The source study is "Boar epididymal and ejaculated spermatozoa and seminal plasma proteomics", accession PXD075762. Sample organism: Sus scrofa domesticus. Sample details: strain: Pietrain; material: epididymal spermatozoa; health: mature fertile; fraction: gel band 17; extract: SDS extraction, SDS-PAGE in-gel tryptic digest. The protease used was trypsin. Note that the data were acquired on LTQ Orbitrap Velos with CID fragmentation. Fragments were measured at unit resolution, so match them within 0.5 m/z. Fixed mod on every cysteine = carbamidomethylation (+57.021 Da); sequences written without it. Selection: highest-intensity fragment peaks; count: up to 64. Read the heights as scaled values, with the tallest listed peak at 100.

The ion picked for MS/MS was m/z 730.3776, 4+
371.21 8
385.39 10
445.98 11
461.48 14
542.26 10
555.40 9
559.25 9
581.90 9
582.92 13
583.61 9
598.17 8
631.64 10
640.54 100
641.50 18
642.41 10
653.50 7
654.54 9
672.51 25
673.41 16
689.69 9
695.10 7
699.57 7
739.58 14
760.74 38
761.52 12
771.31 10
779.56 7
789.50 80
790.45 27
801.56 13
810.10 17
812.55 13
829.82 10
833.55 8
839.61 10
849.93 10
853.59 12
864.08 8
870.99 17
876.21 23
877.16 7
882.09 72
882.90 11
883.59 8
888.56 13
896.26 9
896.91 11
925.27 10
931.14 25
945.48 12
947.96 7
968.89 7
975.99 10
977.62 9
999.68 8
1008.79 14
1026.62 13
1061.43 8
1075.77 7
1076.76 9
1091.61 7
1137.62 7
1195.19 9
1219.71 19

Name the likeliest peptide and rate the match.
1. KFPLCDGSHIKHNEETGDNVGPLIIK (secure)

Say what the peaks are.
y6 640.54
y24^3 882.09
b20^3 760.74
y6 M+1 641.50
y7 739.58
y8 853.59
b15^2 896.91
b17^2 975.99
y5 583.61
b18^3 689.69